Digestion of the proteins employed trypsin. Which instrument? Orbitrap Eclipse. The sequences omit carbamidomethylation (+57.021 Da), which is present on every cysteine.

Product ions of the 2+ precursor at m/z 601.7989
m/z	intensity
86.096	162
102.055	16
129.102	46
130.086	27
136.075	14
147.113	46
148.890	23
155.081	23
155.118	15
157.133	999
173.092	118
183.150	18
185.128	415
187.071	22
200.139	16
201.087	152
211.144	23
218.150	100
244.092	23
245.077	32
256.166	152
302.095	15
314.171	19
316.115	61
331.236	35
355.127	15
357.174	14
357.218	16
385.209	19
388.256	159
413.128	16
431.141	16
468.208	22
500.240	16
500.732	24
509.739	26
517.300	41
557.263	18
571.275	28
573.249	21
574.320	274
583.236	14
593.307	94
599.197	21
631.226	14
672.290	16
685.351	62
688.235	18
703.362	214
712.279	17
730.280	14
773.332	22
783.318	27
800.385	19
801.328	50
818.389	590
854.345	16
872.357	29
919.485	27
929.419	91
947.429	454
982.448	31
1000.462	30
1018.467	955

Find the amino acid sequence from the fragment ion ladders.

The precursor, m/z 601.7989 with charge state 2+, has neutral mass 1201.583 Da.

y series (read from the C-terminus; start 19.018, water plus a proton):
y1 147.113: +128.095 = K
y2 218.150: +71.037 = A
y3 331.236: +113.086 = L/I
y4 388.256: +57.020 = G
y5 517.300: +129.044 = E
y6 574.320: +57.020 = G
y7 703.362: +129.042 = E
y8 818.389: +115.027 = a mass that would fit D
y9 947.429: +129.040 = E
y10 1018.467: +71.038 = A
From: last y ion; to: whole peptide (MH+); difference: 184.12 = tentatively A + L/I, order unknown

b series read N-terminus first; origin at a proton (1.007):
b2 185.128: +184.121 = tentatively A + L/I, order unknown
b3 256.166: +71.038 = A
b4 385.209: +129.043 = E
b5 500.240: +115.031 = a mass that would fit D
b? 872.357: +372.117 = a gap, not read here
The whole peptide (MH+ - H2O) lies 312.22 above the last b ion, matching a gap, not read here

Putting the steps together: (184.121 Da)AE(115.031 Da)EGEGLAK. This is not a full sequence. I and L are not distinguished.

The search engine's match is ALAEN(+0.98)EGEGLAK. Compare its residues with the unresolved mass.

AL weighs 184.121, for the gap of 184.121.
N(+0.98) weighs 115.027, for the gap of 115.031.
The peptide's calculated mass is 1201.583 Da.

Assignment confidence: very strong
Ions assigned: y1+ at 147.113, y2+ at 218.150, y3+ at 331.236, y4+ at 388.256, y5+ at 517.300, y6+ at 574.320, y7+ at 703.362, y8+ at 818.389, y9+ at 947.429, y10+ at 1018.467, y10++ at 509.739, b2+ at 185.128, b3+ at 256.166, b4+ at 385.209, b5+ at 500.240, b9+ at 872.357, y1-H2O+ at 129.102, y1-NH3+ at 130.086, y2-H2O+ at 200.139, y7-H2O+ at 685.351, y8-H2O+ at 800.385, y9-H2O+ at 929.419, y10-H2O+ at 1000.462, y10-H2O++ at 500.732, b9-H2O+ at 854.345, a2+ at 157.133, AE-CO internal at 173.092, EG internal at 187.071, AE internal at 201.087, GEG internal at 244.092, EN(+0.98) internal at 245.077, LAE internal at 314.171, AEN(+0.98) internal at 316.115, GEGL internal at 357.174, EN(+0.98)EG internal at 431.141, L/I immonium at 86.096, E immonium at 102.055